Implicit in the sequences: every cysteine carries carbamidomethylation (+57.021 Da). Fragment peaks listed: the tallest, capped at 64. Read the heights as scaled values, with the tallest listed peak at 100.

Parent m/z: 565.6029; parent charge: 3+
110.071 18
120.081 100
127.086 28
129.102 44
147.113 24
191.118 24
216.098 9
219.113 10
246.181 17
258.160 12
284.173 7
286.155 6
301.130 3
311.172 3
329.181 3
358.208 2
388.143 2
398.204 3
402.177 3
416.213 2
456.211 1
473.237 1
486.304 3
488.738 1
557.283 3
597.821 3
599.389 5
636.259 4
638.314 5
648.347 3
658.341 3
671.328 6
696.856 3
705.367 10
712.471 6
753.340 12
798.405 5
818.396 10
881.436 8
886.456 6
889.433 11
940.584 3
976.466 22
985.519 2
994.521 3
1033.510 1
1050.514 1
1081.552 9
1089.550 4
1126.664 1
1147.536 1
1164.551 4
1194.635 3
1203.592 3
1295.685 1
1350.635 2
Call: FAGSENLSAFNCLHK
Confidence: very high, 99%
Modified residues: only the fixed ones
Monoisotopic mass: 1693.7882 Da
Explained intensity: 61%
Backbone bonds with an ion: 10 of 14
From protein: Anaphase-promoting complex subunit 1 (ANAPC1, Q9H1A4)
Taxon: Homo sapiens
Order not fixed by the main ion series: F1-A2, G3-E5, C12-L13
Fragment assignments: immonium H = 110.071, immonium F = 120.081, y1-H2O+ = 129.102, y1+ = 147.113, a2+ = 191.118, int. AGS = 216.098, b2+ = 219.113, y2+ = 284.173, int. GSEN = 388.143, y8++ = 488.738, y4+ = 557.283, y5+ = 671.328, y6+ = 818.396, y7+ = 889.433, y8+ = 976.466, y9+ = 1089.550, y10+ = 1203.592

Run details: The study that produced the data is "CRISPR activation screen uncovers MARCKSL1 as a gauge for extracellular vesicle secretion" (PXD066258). The sample was obtained from Homo sapiens. Protease used: trypsin. Fragmented by HCD.